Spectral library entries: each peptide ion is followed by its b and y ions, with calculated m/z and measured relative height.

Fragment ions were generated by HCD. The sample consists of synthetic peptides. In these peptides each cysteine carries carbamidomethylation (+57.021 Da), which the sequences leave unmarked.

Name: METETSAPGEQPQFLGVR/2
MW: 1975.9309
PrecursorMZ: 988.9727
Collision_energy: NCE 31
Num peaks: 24
175.119 45 y1
261.090 123 b2
274.187 9 y2
331.209 81 y3
362.138 70 b3
444.293 40 y4
491.181 27 b4
591.361 34 y5
592.228 17 b5
614.328 77 y11++
649.846 13 y12++
679.260 11 b6
719.420 11 y6
750.297 15 b7
816.473 249 y7
944.531 106 y8
1073.574 24 y9
1130.595 59 y10
1227.648 999 y11
1298.685 131 y12
1385.717 137 y13
1486.765 64 y14
1615.807 11 y15
1716.855 11 y16

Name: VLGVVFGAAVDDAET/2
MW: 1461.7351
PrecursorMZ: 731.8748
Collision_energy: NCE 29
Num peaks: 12
120.066 694 y1
213.160 353 b2
249.108 139 y2
270.181 720 b3
369.250 999 b4
468.318 365 b5
615.386 164 b6
743.445 173 b8
814.482 407 b9
913.551 162 b10
1143.604 249 b12
1214.642 123 b13

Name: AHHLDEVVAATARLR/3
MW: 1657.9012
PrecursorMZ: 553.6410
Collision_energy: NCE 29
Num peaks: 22
175.119 173 y1
209.103 487 b2
288.203 18 y2
346.162 98 b3
379.735 11 y7++
401.696 10 b7++
451.230 16 b8++
459.246 21 b4
478.804 22 y9++
522.267 7 b10++
543.325 104 y10++
574.273 14 b5
600.838 197 y11++
657.380 411 y12++
686.360 36 b13++
687.426 25 y6
725.910 999 y13++
742.902 38 b14++
758.463 10 y7
802.384 18 b7
901.453 8 b8
1085.643 8 y10

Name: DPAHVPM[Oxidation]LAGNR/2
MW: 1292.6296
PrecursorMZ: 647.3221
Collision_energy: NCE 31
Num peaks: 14
175.119 109 y1
213.087 49 b2
284.124 40 b3
346.183 49 y3
387.700 28 y7++
421.183 353 b4
505.764 196 y9++
520.251 347 b5
530.305 29 y5
541.282 40 y10++
589.809 404 y11++
774.393 999 y7
873.461 212 y8
1010.520 65 y9

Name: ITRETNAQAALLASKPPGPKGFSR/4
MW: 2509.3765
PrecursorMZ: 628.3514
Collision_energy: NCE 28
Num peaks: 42
175.119 15 y1
215.139 30 b2
262.151 6 y2
346.198 13 y6++
358.190 14 b6++
371.240 12 b3
386.552 13 y11+++
393.709 76 b7++
410.231 55 y12+++
423.235 17 y8++
447.926 180 y13+++
457.738 302 b8++
466.241 22 y4
471.761 435 y9++
485.621 145 y14+++
493.257 480 b9++
509.300 112 y15+++
528.775 472 b10++
532.979 91 y16+++
535.809 116 y10++
575.665 19 y17+++
579.325 346 y11++
585.317 185 b11++
599.344 17 y18+++
614.844 999 y12++
641.859 45 b12++
671.385 820 y13++
677.378 13 b13++
691.389 9 y6
727.928 352 y14++
763.446 247 y15++
786.410 102 b7
798.965 176 y16++
845.463 34 y8
862.994 17 y17++
914.469 57 b8
942.516 173 y9
985.506 58 b9
1056.543 160 b10
1157.643 7 y11
1169.627 67 b11
1282.711 7 b12

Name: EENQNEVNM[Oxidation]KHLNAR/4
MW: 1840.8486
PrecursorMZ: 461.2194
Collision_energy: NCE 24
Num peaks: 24
237.145 24 y4++
246.156 18 y2
259.092 66 b2
305.675 43 y5++
333.843 106 y8+++
360.199 62 y3
366.866 249 y9+++
369.722 27 y6++
409.880 238 y10+++
443.240 85 y7++
447.895 880 y11+++
473.283 71 y4
490.581 301 y12+++
500.261 507 y8++
528.595 999 y13+++
532.907 62 b13+++
549.795 395 y9++
556.586 123 b14+++
571.609 76 y14+++
610.342 74 y5
614.317 144 y10++
615.237 30 b5
671.338 258 y11++
744.279 43 b6